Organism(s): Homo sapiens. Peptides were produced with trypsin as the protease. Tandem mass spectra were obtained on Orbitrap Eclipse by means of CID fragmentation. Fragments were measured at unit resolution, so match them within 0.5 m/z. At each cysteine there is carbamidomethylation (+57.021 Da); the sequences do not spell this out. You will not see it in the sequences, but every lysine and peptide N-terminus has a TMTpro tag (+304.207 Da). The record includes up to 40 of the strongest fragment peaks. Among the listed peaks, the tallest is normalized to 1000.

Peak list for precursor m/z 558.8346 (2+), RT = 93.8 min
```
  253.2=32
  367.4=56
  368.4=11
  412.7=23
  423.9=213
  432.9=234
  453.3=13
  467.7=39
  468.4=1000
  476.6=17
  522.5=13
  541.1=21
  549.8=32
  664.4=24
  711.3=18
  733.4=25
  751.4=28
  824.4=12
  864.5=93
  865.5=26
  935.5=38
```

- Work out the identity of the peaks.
  y2 +AY (253.2), b3 +FIV (664.4), b4 +S (751.4), b5 +L (864.5), b6 +A (935.5), b4-H2O (733.4), precursor-H2O^2 (549.8), b5 M+1 (865.5)

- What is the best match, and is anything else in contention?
  FIVSLAY
Match confidence: very high
Other candidates: none in contention